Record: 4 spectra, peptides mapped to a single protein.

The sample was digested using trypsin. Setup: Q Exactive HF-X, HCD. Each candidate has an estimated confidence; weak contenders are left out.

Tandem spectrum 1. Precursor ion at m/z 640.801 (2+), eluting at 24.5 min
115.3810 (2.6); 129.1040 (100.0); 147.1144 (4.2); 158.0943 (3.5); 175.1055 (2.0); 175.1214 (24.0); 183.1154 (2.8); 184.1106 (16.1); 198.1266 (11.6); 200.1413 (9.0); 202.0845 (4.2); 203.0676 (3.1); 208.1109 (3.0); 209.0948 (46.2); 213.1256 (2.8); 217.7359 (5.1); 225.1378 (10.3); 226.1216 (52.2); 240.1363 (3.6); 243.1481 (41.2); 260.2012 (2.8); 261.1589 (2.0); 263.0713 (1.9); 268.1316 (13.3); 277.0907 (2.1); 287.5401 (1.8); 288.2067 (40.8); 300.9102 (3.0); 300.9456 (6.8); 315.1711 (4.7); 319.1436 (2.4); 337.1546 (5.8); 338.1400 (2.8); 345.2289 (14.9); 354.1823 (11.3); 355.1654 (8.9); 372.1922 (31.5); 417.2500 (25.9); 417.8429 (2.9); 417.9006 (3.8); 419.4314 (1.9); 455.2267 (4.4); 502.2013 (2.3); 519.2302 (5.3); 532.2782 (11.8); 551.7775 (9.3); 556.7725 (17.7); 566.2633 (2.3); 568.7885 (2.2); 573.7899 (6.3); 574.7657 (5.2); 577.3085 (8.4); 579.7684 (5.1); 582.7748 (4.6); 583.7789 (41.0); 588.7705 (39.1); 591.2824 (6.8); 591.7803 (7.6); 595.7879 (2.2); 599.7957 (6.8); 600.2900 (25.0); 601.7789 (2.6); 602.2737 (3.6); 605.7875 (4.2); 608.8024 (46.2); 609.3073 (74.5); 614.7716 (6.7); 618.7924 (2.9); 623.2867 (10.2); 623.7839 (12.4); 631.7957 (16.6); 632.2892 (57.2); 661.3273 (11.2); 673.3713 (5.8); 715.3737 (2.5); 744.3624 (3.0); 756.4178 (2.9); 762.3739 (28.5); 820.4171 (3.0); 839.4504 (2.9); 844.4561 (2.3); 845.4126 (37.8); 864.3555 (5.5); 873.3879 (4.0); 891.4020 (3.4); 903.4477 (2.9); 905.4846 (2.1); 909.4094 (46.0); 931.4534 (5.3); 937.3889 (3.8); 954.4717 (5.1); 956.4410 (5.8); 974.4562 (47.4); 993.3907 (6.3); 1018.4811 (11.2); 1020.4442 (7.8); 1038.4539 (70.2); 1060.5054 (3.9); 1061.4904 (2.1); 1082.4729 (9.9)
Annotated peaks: 158.0943: y1-NH3; 175.1214: y1; 225.1378: b2-H2O; 226.1216: b2-NH3; 243.1481: b2; 277.0907: int(EM(ox)); 288.2067: y2; 354.1823: b3-H2O; 355.1654: b3-NH3; 372.1922: b3; 417.2500: y3; 502.2013: b4-NH3; 519.2302: b4; 532.2782: y4; 551.7775: y9-CH4SO++; 583.7789: y9++; 602.2737: b5-H2O; 608.8024: precursor-CH4SO++; 631.7957: precursor-H2O++; 632.2892: precursor-NH3++; 661.3273: y5; 744.3624: y6-H2O; 762.3739: y6; 845.4126: y7-CH4SO; 864.3555: b7; 891.4020: y7-H2O; 909.4094: y7; 974.4562: y8-CH4SO; 993.3907: b8; 1020.4442: y8-H2O; 1038.4539: y8
Peptide call: NKEM(ox)TEDELR
Probability: 99%

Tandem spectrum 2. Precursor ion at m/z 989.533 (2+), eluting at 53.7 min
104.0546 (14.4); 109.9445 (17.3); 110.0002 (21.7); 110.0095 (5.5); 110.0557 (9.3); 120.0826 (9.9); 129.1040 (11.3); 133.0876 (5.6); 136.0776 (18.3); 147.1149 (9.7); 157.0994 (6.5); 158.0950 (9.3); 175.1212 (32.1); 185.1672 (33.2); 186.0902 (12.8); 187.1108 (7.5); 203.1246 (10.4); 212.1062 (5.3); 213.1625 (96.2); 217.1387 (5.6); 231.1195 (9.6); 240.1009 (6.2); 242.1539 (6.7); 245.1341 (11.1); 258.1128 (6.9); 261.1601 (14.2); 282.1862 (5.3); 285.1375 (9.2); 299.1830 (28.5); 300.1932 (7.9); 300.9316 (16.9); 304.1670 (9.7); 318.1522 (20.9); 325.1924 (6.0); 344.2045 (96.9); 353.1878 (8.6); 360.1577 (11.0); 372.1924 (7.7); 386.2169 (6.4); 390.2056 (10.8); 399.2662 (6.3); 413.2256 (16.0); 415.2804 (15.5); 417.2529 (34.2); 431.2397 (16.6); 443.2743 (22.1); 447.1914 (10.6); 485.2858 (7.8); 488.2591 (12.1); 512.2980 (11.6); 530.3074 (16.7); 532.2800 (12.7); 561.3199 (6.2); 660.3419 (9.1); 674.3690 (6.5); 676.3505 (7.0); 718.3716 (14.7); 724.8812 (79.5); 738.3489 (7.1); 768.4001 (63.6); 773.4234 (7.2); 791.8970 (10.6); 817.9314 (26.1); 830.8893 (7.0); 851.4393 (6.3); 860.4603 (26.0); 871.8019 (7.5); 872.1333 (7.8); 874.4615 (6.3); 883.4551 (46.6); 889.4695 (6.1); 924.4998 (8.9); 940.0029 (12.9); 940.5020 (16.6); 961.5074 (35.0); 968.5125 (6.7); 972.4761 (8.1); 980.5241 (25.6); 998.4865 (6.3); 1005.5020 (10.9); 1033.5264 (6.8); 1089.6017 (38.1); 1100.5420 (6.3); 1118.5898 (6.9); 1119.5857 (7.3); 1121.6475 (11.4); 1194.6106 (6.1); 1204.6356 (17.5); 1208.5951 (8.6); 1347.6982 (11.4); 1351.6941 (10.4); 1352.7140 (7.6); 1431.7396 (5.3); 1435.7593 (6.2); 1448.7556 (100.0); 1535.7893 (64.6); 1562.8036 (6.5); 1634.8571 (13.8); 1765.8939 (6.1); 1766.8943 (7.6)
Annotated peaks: 104.0546: imm. M; 120.0826: imm. F; 158.0950: y1-NH3; 175.1212: y1; 185.1672: a2; 187.1108: int(VS); 203.1246: int(MV-CO); 213.1625: b2; 217.1387: int(LM-CO); 231.1195: int(MV); 242.1539: int(LQ); 245.1341: int(LM); 304.1670: y2; 318.1522: int(MVS); 344.2045: b3; 360.1577: int(PFD); 415.2804: a4; 417.2529: y3; 431.2397: int(LMVS); 443.2743: b4; 447.1914: int(SPFD); 488.2591: int(PFDK); 512.2980: b5-H2O; 530.3074: b5; 532.2800: y4; 660.3419: y5; 676.3505: y11++; 724.8812: y12++; 768.4001: y13++; 773.4234: y6; 817.9314: y14++; 860.4603: y7; 883.4551: y15++; 889.4695: b8; 940.0029: y16++; 940.5020: y16++ iso1; 961.5074: y8; 980.5241: precursor-H2O++; 1089.6017: y9; 1204.6356: y10; 1351.6941: y11; 1431.7396: y12-NH3; 1448.7556: y12; 1535.7893: y13; 1634.8571: y14; 1765.8939: y15; 1766.8943: y15 iso1
Peptide call: VLMVSPFDKTSLQDIER
Probability: 99%

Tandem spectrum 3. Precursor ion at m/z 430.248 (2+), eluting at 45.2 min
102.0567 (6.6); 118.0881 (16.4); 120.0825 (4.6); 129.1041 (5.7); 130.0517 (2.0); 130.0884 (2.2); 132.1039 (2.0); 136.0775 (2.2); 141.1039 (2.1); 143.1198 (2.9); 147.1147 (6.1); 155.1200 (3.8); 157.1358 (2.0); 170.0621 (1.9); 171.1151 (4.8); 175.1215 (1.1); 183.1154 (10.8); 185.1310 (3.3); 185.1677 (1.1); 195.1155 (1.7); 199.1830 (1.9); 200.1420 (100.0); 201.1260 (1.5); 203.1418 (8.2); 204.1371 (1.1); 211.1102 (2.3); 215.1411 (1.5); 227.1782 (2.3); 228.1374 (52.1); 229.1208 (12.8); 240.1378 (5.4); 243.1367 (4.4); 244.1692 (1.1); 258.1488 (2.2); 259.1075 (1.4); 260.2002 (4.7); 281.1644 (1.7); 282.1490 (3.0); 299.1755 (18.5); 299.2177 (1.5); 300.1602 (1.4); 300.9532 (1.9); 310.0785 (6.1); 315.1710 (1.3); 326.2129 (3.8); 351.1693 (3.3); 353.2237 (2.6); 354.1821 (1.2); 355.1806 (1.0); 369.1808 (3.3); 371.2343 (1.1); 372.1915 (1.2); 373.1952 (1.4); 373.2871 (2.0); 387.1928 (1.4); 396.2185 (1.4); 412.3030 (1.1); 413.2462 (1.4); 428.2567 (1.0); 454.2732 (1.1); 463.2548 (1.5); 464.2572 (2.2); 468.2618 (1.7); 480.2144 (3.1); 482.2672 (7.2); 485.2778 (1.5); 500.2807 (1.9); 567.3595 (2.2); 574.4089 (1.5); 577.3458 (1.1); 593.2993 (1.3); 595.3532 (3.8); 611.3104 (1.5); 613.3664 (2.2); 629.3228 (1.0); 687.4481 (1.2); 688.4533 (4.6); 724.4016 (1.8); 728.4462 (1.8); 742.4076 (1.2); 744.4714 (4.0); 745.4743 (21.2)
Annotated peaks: 102.0567: a1; 118.0881: y1; 229.1208: y2-H2O; 240.1378: b2-H2O; 258.1488: b2; 369.1808: b3-H2O; 387.1928: b3; 482.2672: b4-H2O; 500.2807: b4; 595.3532: b5-H2O; 613.3664: b5; 724.4016: b6-H2O; 742.4076: b6
Peptide call: EKELLEV
Probability: 95%

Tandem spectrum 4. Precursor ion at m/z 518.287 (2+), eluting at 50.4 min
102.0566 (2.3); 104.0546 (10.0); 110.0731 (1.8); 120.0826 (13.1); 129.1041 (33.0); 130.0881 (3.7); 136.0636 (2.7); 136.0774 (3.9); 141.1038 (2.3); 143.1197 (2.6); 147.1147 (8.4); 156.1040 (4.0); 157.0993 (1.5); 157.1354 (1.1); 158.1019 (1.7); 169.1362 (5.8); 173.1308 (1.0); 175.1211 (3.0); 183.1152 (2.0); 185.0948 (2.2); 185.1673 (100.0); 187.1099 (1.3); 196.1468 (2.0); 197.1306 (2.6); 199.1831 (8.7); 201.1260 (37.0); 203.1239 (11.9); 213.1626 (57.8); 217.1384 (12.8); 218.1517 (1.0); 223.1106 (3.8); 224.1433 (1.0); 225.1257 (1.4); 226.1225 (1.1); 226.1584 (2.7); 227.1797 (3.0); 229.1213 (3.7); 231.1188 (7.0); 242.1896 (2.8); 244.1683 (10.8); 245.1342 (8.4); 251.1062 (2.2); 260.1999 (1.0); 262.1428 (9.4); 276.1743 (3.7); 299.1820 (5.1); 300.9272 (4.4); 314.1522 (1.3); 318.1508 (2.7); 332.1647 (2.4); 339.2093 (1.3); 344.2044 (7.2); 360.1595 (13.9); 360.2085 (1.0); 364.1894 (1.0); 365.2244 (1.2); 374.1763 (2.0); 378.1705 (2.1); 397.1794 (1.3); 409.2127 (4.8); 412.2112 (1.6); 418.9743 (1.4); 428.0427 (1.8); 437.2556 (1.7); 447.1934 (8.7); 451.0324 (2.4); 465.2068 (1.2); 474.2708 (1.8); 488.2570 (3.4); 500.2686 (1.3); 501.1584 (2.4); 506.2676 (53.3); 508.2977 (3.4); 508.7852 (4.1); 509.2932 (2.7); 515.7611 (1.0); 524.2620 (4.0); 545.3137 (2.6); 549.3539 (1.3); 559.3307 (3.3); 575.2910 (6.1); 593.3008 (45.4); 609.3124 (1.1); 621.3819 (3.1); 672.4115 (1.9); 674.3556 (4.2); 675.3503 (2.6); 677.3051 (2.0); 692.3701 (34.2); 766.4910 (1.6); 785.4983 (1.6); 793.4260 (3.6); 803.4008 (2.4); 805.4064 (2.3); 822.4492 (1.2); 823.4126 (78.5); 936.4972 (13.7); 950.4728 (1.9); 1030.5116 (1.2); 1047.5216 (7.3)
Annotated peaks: 104.0546: imm. M; 120.0826: imm. F; 129.1041: y1-H2O; 130.0881: y1-NH3; 147.1147: y1; 157.0993: int(SP-CO); 185.0948: int(SP); 185.1673: a2; 187.1099: int(VS); 203.1239: int(MV-CO); 213.1626: b2; 217.1384: int(LM-CO); 231.1188: int(MV); 245.1342: int(LM); 262.1428: y2; 314.1522: int(SPF-H2O); 318.1508: int(MVS); 332.1647: int(SPF); 344.2044: b3; 360.1595: int(PFD); 409.2127: y3; 412.2112: y7++; 447.1934: int(SPFD); 488.2570: y4-H2O; 506.2676: y4; 575.2910: y5-H2O; 593.3008: y5; 674.3556: y6-H2O; 675.3503: y6-NH3; 692.3701: y6; 805.4064: y7-H2O; 823.4126: y7; 936.4972: y8
Peptide call: VLMVSPFDK
Probability: 99%
Apparently also in the isolation window: DIFKPFEEANNVK (3+, m/z 517.61): 229.1213: b2; 474.2708: y4; 545.3137: y5; 803.4008: y7; 950.4728: y8; 1047.5216: y9

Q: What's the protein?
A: Ribosome-recycling factor (frr, A0AAW9K1A7, Carnobacterium maltaromaticum).

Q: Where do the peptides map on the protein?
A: VLMVSPFDK (64-72), VLMVSPFDKTSLQDIER (64-80), NKEMTEDELR (145-154), EKELLEV (179-185).

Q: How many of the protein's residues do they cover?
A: 18% of the sequence (34 out of 185 residues).